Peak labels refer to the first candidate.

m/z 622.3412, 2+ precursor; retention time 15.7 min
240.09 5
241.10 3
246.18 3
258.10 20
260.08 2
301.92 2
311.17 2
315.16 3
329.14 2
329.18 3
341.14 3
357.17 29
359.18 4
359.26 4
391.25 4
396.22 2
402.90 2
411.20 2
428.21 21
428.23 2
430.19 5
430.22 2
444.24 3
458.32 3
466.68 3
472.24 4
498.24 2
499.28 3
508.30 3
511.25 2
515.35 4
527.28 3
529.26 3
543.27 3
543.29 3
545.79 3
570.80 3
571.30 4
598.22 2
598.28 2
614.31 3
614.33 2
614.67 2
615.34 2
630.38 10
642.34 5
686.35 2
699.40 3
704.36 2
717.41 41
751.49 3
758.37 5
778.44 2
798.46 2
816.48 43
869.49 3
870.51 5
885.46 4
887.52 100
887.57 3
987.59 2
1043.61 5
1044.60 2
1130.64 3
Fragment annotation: -
Putative IDs: no reliable match
Measured neutral mass: 1242.668 Da

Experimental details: enzyme=trypsin. Mass spectrometer timsTOF Pro, fragmentation CID.